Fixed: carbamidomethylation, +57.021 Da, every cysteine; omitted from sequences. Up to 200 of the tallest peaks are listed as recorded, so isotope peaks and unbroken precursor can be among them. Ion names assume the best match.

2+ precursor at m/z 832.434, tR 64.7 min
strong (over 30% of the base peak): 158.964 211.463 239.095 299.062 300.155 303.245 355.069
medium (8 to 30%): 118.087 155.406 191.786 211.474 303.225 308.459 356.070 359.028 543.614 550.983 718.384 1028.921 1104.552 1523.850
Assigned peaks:
* 300.155 = b3
* 718.384 = b7
* 1104.552 = y10
Interpretation: LGELFTGDLPETMIK, 60%
Measured neutral mass: 1662.853 Da

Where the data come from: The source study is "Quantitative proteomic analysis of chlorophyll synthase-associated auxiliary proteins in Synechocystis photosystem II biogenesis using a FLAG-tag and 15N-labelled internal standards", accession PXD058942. Source species: Synechocystis sp. PCC 6803. The study examines how chlorophyll synthase (ChlG) associates with Ycf39 and the high-light-inducible proteins HliC and HliD during photosystem II biogenesis in Synechocystis. FLAG-tagged ChlG complexes were pulled down from thylakoid membranes and quantified by mass spectrometry against 15N-labelled artificial protein standards. The deposited runs are two replicate pulldowns from the HliC knock-out strain after a shift to high light. Sample details: strain: FLAG-ChlG/ΔchlG/ΔhliC; genotype: FLAG-tagged ChlG, chlG deletion, hliC knockout; material: thylakoid membranes; treatment: high light (300 µmol photons m-2 s-1); time: 2 h high light; medium: BG11; extract: anti-FLAG pulldown of FLAG-ChlG complexes. The proteins were cleaved with trypsin. MS/MS acquired on Q Exactive HF.